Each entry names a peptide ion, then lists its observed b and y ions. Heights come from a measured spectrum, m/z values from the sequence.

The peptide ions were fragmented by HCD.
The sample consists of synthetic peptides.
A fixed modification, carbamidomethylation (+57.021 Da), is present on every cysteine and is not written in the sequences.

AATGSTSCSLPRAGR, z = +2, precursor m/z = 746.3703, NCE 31
143.081|31.57 "b2", 175.119|72.36 "y1", 232.140|28.96 "y2",
244.129|26.32 "b3", 301.151|14.48 "b4", 303.178|51.32 "y3",
458.743|26.32 "y8^2", 552.783|18.42 "y10^2", 556.331|47.36 "y5",
596.299|22.36 "y11^2", 624.809|48.68 "y12^2", 659.314|19.74 "b14^2",
669.415|19.74 "y6", 675.333|100.00 "y13^2", 710.852|46.04 "y14^2",
756.448|15.78 "y7", 916.478|25.00 "y8", 1189.563|15.78 "b12",
1317.622|40.80 "b14"

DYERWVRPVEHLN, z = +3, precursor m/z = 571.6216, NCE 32
133.061|8.00 "y1", 246.145|6.00 "y2", 279.098|1.00 "b2",
383.204|1.00 "y3", 503.249|5.00 "b7^2", 601.309|4.00 "b9^2",
665.831|81.98 "b10^2", 708.367|1.00 "y6", 734.360|100.00 "b11^2",
790.902|2.00 "b12^2"

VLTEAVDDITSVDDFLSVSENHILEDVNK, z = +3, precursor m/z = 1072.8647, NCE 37
147.113|18.99 "y1", 213.160|100.00 "b2", 261.156|75.00 "y2",
314.207|37.01 "b3", 360.224|31.01 "y3", 443.250|4.00 "b4",
475.251|38.99 "y4", 514.287|31.01 "b5", 604.294|31.01 "y5",
649.323|7.00 "y11^2", 717.378|70.02 "y6", 742.373|16.00 "y13^2",
798.915|4.00 "y14^2", 830.462|26.00 "y7", 843.409|8.00 "b8",
929.963|3.00 "y16^2", 967.521|29.00 "y8", 1081.564|18.01 "y9",
1210.606|12.00 "y10", 1297.638|52.00 "y11", 1396.707|15.00 "y12",
1483.739|38.99 "y13", 1596.823|14.00 "y14", 1743.891|3.00 "y15"

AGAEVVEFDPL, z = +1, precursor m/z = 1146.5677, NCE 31
129.066|7.00 "b2", 200.103|13.00 "b3", 229.155|48.00 "y2",
329.146|64.01 "b4", 344.182|13.00 "y3", 428.214|100.00 "b5",
527.282|39.99 "b6", 656.325|23.00 "b7", 803.393|6.00 "b8",
918.420|10.00 "b9"

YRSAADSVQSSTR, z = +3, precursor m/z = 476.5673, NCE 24
175.119|3.00 "y1", 276.167|3.00 "y2", 289.648|10.00 "y5^2",
332.656|2.00 "b6^2", 339.182|4.00 "y6^2", 363.199|11.00 "y3",
376.172|14.00 "b7^2", 425.706|5.00 "b8^2", 450.231|58.98 "y4",
478.241|2.00 "b4", 489.736|2.00 "b9^2", 533.252|2.00 "b10^2",
549.278|6.00 "b5", 578.289|100.00 "y5", 664.305|15.00 "b6",
677.358|4.00 "y6", 751.337|62.99 "b7", 850.405|25.00 "b8"

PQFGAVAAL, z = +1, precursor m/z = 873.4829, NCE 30
132.102|2.00 "y1", 203.139|4.00 "y2", 226.119|100.00 "b2",
373.187|41.99 "b3", 430.208|20.00 "b4", 501.246|83.98 "b5",
600.314|48.00 "b6", 648.372|4.00 "y7", 671.351|28.00 "b7",
742.388|17.00 "b8"